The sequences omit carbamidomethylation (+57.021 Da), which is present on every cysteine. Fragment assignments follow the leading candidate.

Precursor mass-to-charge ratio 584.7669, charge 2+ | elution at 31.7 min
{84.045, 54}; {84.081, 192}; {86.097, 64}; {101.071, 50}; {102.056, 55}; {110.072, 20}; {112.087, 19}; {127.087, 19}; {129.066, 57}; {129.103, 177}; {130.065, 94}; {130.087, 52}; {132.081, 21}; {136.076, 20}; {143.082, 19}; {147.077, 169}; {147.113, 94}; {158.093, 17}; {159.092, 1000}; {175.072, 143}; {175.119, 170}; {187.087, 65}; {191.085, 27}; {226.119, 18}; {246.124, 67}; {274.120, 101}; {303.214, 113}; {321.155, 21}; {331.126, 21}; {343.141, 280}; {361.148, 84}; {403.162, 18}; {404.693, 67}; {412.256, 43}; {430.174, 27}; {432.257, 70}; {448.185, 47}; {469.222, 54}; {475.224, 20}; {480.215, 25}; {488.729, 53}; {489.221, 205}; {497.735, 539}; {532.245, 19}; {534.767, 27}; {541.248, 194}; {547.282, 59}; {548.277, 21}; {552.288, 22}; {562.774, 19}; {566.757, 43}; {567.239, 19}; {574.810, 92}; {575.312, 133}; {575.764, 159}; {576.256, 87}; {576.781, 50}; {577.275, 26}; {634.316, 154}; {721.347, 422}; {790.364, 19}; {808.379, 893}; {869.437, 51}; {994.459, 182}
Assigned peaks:
mz,ion
159.09,imm W
808.38,y7
497.74,y8++
721.35,y6
343.14,b3-H2O
489.22,y8-NH3++
541.25,y9++
84.08,imm K-NH3
994.46,y8
175.12,y1
147.08,a2
575.76,parent-H2O++
634.32,y5
175.07,b2
303.21,y2
274.12,int(SW)
576.26,parent-NH3++
361.15,b3
432.26,y3
404.69,y7++
246.12,int(SW-CO)
547.28,y4
102.06,imm E
84.05,imm E-H2O
488.73,y8-H2O++
448.19,b4
430.17,b4-H2O
532.25,y9-H2O++
112.09,imm R-NH3
790.36,y7-H2O
158.09,y1-NH3
First choice: SSWSSSDEKR (99%)
From protein: MYND-type zinc finger-containing chromatin reader ZMYND8 (ZMYND8, Q9ULU4) | Residues: 1149-1158

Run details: The specimen is from Homo sapiens. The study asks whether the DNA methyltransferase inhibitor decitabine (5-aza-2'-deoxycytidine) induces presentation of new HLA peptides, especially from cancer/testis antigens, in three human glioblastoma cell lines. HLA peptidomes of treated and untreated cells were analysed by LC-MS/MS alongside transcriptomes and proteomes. Recorded for this sample: material: glioblastoma cell line cells. Fragmentation mode: HCD.